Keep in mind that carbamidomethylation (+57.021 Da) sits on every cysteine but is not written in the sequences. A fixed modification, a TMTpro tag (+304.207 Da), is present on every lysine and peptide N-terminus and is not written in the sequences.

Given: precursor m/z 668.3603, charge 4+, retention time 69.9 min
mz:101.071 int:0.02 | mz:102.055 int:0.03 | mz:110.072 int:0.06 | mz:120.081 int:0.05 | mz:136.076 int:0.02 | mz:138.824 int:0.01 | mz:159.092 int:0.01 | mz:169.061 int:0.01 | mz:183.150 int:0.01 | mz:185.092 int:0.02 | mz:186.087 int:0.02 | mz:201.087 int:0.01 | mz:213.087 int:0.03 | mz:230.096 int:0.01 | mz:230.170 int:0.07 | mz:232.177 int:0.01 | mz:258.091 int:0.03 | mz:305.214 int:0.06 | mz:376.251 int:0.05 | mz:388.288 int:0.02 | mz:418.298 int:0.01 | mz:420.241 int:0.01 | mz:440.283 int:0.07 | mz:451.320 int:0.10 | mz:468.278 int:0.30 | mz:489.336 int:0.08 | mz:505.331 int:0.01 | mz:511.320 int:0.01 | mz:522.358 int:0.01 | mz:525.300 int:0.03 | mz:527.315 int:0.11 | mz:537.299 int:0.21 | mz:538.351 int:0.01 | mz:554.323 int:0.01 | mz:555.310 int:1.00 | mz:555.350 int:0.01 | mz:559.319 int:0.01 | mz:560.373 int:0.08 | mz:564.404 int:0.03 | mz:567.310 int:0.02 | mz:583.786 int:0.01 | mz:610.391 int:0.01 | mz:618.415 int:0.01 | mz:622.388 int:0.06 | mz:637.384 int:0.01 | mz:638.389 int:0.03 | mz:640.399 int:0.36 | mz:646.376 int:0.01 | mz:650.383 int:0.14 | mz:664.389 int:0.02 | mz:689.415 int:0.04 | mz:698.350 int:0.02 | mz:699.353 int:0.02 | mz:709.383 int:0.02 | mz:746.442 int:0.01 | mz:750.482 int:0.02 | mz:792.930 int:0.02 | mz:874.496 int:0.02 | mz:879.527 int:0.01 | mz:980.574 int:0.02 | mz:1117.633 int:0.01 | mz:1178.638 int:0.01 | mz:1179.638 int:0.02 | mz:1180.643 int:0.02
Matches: {"AIAEGQPDPCPLHTEWLK": "high, 99%"}
Elemental formula: C108[13C]14H190N26[15N]4O34S
Calculated monoisotopic mass: 2669.4133 Da
Error: -0.4 ppm
Bond coverage: 14 of 17
Peak annotations:
mz:101.071 int:0.02 "Q immonium" | mz:102.055 int:0.03 "E immonium" | mz:110.072 int:0.06 "H immonium" | mz:120.081 int:0.05 "n/a" | mz:136.076 int:0.02 "n/a" | mz:138.824 int:0.01 "n/a" | mz:159.092 int:0.01 "W immonium" | mz:169.061 int:0.01 "n/a" | mz:183.150 int:0.01 "n/a" | mz:185.092 int:0.02 "n/a" | mz:186.087 int:0.02 "n/a" | mz:201.087 int:0.01 "n/a" | mz:213.087 int:0.03 "n/a" | mz:230.096 int:0.01 "n/a" | mz:230.170 int:0.07 "n/a" | mz:232.177 int:0.01 "n/a" | mz:258.091 int:0.03 "n/a" | mz:305.214 int:0.06 "tag ion" | mz:376.251 int:0.05 "b1" | mz:388.288 int:0.02 "n/a" | mz:418.298 int:0.01 "n/a" | mz:420.241 int:0.01 "n/a" | mz:440.283 int:0.07 "n/a" | mz:451.320 int:0.10 "y1" | mz:468.278 int:0.30 "n/a" | mz:489.336 int:0.08 "b2" | mz:505.331 int:0.01 "n/a" | mz:511.320 int:0.01 "n/a" | mz:522.358 int:0.01 "n/a" | mz:525.300 int:0.03 "n/a" | mz:527.315 int:0.11 "n/a" | mz:537.299 int:0.21 "n/a" | mz:538.351 int:0.01 "n/a" | mz:554.323 int:0.01 "n/a" | mz:555.310 int:1.00 "n/a" | mz:555.350 int:0.01 "n/a" | mz:559.319 int:0.01 "y6(2+)" | mz:560.373 int:0.08 "b3" | mz:564.404 int:0.03 "y2" | mz:567.310 int:0.02 "n/a" | mz:583.786 int:0.01 "n/a" | mz:610.391 int:0.01 "n/a" | mz:618.415 int:0.01 "n/a" | mz:622.388 int:0.06 "n/a" | mz:637.384 int:0.01 "n/a" | mz:638.389 int:0.03 "n/a" | mz:640.399 int:0.36 "n/a" | mz:646.376 int:0.01 "n/a" | mz:650.383 int:0.14 "n/a" | mz:664.389 int:0.02 "y8(2+)" | mz:689.415 int:0.04 "b4" | mz:698.350 int:0.02 "n/a" | mz:699.353 int:0.02 "n/a" | mz:709.383 int:0.02 "n/a" | mz:746.442 int:0.01 "b5" | mz:750.482 int:0.02 "y3" | mz:792.930 int:0.02 "y10(2+)" | mz:874.496 int:0.02 "b6" | mz:879.527 int:0.01 "y4" | mz:980.574 int:0.02 "y5" | mz:1117.633 int:0.01 "y6" | mz:1178.638 int:0.01 "n/a" | mz:1179.638 int:0.02 "n/a" | mz:1180.643 int:0.02 "n/a"

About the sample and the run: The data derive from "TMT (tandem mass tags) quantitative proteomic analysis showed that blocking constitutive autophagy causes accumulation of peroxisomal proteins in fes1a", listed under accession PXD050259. Species: Arabidopsis thaliana. The study asks how autophagy contributes to acquired thermotolerance in Arabidopsis lacking the HSP70 co-chaperone FES1a. atg7 and atg7 fes1a seedlings were heat-acclimated, exposed to lethal heat stress and allowed to recover for 24 h, with unstressed seedlings as controls, in three biological replicates. Proteomes were compared by TMT quantitative proteomics. Proteins were digested with trypsin. Tandem mass spectra were obtained on Q Exactive HF by means of HCD fragmentation.